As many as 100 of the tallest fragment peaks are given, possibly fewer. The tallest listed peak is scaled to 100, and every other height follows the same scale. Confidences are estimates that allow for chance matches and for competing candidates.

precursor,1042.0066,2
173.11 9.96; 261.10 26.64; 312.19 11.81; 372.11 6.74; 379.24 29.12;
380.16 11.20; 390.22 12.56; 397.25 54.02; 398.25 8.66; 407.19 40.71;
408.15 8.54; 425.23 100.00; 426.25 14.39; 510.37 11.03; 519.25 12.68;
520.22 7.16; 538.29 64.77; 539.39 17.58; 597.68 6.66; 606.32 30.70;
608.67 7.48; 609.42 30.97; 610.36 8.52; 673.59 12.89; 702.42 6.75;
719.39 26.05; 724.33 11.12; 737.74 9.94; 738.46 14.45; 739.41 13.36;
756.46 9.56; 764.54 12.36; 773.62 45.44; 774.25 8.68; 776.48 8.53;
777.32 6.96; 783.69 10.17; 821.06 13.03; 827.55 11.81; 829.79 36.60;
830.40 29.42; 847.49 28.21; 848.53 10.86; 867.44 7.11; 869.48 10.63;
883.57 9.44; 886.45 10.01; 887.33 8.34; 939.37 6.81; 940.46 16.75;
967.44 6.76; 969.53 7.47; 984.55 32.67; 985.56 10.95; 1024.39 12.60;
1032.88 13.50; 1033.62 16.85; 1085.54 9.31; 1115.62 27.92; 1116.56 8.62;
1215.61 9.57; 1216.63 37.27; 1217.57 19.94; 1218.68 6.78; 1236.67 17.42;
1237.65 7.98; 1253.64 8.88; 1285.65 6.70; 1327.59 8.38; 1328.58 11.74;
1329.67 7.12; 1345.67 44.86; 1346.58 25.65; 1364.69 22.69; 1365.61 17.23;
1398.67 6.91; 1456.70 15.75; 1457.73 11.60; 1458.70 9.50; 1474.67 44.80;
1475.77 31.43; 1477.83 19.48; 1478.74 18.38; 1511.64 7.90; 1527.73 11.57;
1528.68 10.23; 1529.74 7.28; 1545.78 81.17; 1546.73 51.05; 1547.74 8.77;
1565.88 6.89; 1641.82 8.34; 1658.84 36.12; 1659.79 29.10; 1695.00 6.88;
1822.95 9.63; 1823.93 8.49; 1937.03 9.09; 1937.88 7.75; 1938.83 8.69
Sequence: [Gln->pyro-Glu]-QLSILAEETMHQLSEENK
Conf.: confident, 99%
Next best: none found
Mods: cyclisation to pyroglutamate on the N-terminus | Elemental formula: C88H143N23O33S | Theoretical neutral mass: 2081.9939 Da | Precursor error: +2.3 ppm | Bonds covered: 15 of 17
Labelled peaks:
425.23  b4
1545.78  y13
538.29  b5
397.25  a4
1546.73  y13 iso1
773.62  y13(2+)
1345.67  y11
1474.67  y12
407.19  b4-H2O
1216.63  y10
829.79  y14(2+)
1658.84  y14
984.55  y8
1475.77  y12 iso1
609.42  b6
606.32  y5
1659.79  y14 iso1
847.49  y7
1115.62  y9
261.10  y2
719.39  y6
1346.58  y11 iso1
1364.69  b12
1217.57  y10 iso1
1477.83  b13
1478.74  b13 iso1
539.39  b5 iso1
1236.67  b11
1365.61  b12 iso1
1456.70  y12-H2O
738.46  b7
426.25  b4 iso1
1032.88  precursor-H2O(2+)
821.06  y14-H2O(2+)
673.59  y11(2+)
519.25  y4
390.22  y3
764.54  y13-H2O(2+)
312.19  b3
1328.58  y11-NH3
1457.73  y12-H2O iso1
1527.73  y13-H2O
510.37  a5
985.56  y8 iso1
848.53  y7 iso1
886.45  y15(2+)
1822.95  b16
1937.03  b17
1116.56  y9 iso1
408.15  b4-H2O iso1
610.36  b6 iso1
1823.93  b16 iso1
1641.82  y14-NH3
1237.65  b11 iso1
1937.88  b17 iso1
1329.67  y11-NH3 iso1
867.44  b8
967.44  y8-NH3
702.42  y6-NH3
372.11  y3-H2O

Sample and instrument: Sample details: organism: enrichment culture (Acetobacterium wieringae and Comamonas sp.); material: cells; medium: H2/bicarbonate minimal medium; treatment: no isoprene; time: 10 days. The protein sample was treated with trypsin for digestion. Instrument: Orbitrap Fusion Lumos; fragmentation: HCD. MS2 resolution: low (0.5 m/z tolerance).